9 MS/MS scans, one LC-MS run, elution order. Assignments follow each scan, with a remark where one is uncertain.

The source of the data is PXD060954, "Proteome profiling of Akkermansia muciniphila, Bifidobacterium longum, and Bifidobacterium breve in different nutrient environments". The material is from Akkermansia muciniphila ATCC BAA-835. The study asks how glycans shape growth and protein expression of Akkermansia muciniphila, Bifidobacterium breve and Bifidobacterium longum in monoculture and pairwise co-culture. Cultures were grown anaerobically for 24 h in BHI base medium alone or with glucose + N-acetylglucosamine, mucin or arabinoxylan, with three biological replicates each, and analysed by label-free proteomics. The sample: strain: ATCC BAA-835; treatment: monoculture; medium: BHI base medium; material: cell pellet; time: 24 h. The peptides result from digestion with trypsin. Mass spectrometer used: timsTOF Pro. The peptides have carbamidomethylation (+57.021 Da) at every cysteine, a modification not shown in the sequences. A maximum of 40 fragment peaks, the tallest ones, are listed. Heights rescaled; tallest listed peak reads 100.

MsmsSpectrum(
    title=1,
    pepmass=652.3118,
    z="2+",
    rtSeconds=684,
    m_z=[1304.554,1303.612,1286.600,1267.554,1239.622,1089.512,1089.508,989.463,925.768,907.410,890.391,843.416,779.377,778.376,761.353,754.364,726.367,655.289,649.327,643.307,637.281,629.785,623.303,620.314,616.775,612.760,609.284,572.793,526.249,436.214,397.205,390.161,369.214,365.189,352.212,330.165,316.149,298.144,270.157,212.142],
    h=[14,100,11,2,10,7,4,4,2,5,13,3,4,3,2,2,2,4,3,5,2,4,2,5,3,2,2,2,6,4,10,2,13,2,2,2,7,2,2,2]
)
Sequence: DVT[-18.0106]VEEVNAAM[+15.9949]K
Est. probability: 0.50
What each peak is: b3 = 298.144, y3 = 365.189, a4 = 369.214, b4 = 397.205, y4 = 436.214, b5 = 526.249, parent-CH4SO²⁺ = 620.314, b6-H2O = 637.281, parent-H2O²⁺ = 643.307, y6 = 649.327, b6 = 655.289, a7 = 726.367, b7 = 754.364, y7-NH3 = 761.353, y7 = 778.376, y8-CH4SO = 843.416, y8-NH3 = 890.391, y8 = 907.410, y9-NH3 = 989.463, y10 = 1089.512, parent = 1303.612

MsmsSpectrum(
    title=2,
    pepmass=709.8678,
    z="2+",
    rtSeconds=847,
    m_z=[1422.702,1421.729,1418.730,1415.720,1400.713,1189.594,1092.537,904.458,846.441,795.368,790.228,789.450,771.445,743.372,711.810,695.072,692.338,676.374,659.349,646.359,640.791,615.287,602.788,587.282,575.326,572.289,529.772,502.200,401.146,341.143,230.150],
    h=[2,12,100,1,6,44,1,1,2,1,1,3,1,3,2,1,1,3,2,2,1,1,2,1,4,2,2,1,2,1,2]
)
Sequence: TKPGMDITPTVMK
Est. probability: 0.99
Species: Akkermansia muciniphila
What each peak is: b2 = 230.150, int PGMD = 401.146, y5 = 575.326, y12²⁺ = 659.349, y6 = 676.374, b7 = 743.372, y7-H2O = 771.445, y7 = 789.450, y10 = 1092.537, y11 = 1189.594, parent = 1418.730

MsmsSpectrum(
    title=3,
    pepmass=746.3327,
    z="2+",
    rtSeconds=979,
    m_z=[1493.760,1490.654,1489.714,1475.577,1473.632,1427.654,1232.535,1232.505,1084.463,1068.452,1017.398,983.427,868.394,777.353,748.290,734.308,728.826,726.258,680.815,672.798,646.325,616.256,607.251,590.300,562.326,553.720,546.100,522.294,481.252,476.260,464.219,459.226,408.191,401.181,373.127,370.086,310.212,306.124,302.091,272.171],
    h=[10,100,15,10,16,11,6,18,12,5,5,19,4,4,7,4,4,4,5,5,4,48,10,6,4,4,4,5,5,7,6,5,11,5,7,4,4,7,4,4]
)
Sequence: FIM[+15.9949]TN[+0.9840]DYNFGPR
Est. probability: 0.98
Species: Akkermansia muciniphila
What each peak is: y2 = 272.171, b3 = 408.191, y4-NH3 = 459.226, y4 = 476.260, y5 = 590.300, b5-NH3 = 607.251, y10²⁺ = 616.256, y11²⁺ = 672.798, y7 = 868.394, y8 = 983.427, y9 = 1084.463

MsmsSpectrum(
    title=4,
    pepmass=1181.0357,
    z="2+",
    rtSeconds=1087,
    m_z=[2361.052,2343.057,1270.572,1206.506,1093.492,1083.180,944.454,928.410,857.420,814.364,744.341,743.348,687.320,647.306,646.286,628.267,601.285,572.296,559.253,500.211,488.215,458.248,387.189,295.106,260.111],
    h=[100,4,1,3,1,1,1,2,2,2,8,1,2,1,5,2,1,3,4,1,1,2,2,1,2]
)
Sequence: MQIDASPANYDPNSIGN[+0.9840]NWPR
Est. probability: 0.85
Lower-ranked matches: MQIDASPANYDPNSIGNN[+0.9840]WPR (prob. 0.05)
The doubt is over which residue is modified.
Species: Akkermansia muciniphila
What each peak is for the leading candidate: b2 = 260.111, int IDAS = 387.189, y3 = 458.248, b4 = 488.215, b5 = 559.253, y4 = 572.296, b6-H2O = 628.267, b6 = 646.286, y5 = 687.320, b7 = 743.348, y6 = 744.341, b8 = 814.364, y7 = 857.420, b9 = 928.410, y8 = 944.454, b11 = 1206.506, y11 = 1270.572, parent = 2361.052

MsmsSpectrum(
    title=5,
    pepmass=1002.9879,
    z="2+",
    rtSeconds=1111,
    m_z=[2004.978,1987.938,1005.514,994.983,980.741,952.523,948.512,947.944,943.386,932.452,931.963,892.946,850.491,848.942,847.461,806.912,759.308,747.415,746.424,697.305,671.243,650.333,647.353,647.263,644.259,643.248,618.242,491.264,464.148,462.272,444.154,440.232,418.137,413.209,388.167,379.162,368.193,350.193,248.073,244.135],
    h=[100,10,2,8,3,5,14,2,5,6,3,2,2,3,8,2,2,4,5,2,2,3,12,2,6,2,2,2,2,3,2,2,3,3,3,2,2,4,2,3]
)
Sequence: AAN[+0.9840]CLNNANITTVGQLAMK
Est. probability: 0.85
Species: Akkermansia muciniphila
What each peak is: b4 = 418.137, y4 = 462.272, y6 = 647.353, y7 = 746.424, b7 = 759.308, y8 = 847.461, y17²⁺ = 931.963, y9 = 948.512, parent = 2004.978

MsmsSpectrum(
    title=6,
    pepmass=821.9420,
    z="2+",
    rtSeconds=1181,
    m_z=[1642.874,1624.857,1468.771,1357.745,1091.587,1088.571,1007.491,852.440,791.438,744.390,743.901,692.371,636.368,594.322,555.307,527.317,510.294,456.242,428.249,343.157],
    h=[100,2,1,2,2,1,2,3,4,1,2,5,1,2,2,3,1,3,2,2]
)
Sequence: GVEGLVHVSELSW[+3.9949]VK
Est. probability: 0.85
Species: Akkermansia muciniphila
What each peak is: b4 = 343.157, a5 = 428.249, b5 = 456.242, a6 = 527.317, b6 = 555.307, y10²⁺ = 594.322, y5 = 636.368, b7 = 692.371, y13²⁺ = 743.901, b8 = 791.438, y7 = 852.440, b10 = 1007.491, y9 = 1088.571, y12 = 1357.745, y13-H2O = 1468.771, parent = 1642.874

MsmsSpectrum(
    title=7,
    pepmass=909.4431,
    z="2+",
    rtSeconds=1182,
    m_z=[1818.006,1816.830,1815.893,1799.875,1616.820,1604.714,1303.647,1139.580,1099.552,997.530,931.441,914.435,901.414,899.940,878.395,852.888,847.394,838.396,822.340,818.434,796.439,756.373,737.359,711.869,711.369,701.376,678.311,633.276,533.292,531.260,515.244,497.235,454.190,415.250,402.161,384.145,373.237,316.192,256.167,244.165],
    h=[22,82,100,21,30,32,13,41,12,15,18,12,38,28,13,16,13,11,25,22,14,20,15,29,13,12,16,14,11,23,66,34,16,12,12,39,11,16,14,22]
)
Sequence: AENSIFGSP[+15.9949]EADNLLPK
Est. probability: 0.20
Lower-ranked matches: AENSIFGSPEADNLLP[+15.9949]K (prob. 0.05)
The doubt is over which residue is modified.
What each peak is for the leading candidate: y2 = 244.165, b4-H2O = 384.145, b4 = 402.161, b5-H2O = 497.235, b5 = 515.244, y10 = 1099.552, y12 = 1303.647

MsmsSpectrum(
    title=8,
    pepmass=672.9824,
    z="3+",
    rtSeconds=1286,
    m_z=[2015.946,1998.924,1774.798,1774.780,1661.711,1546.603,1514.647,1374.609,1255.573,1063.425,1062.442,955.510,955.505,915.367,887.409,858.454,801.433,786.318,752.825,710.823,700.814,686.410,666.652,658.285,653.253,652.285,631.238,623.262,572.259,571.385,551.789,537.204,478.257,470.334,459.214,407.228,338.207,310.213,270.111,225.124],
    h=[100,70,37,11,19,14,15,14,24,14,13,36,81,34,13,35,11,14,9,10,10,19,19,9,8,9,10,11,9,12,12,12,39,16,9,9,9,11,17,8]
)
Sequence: ELLNEYEFPGDDTPIIK + an aluminium ion in place of three protons (+23.958 Da) (site open)
Est. probability: 0.90
Species: Akkermansia muciniphila
What each peak is: b2-H2O = 225.124, b3-H2O = 338.207, y4 = 470.334, y9²⁺ = 478.257, y10²⁺ = 551.789, y5 = 571.385, y6 = 686.410, y12-H2O²⁺ = 700.814, y7 = 801.433, y8 = 858.454, b7 = 915.367, y9 = 955.510, b8 = 1062.442, y11 = 1255.573, y14 = 1661.711, y15 = 1774.798

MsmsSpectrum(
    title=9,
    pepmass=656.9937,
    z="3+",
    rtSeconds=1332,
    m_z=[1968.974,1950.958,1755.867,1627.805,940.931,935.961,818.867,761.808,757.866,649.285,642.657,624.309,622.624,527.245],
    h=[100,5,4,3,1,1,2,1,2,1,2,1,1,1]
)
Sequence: VNQIGSLTETLDTVELAK and a calcium ion in place of two protons (+37.947 Da), position not fixed by the fragments
Est. probability: 0.40
What each peak is: y14²⁺ = 757.866, y15 = 1627.805, y16 = 1755.867, parent = 1968.974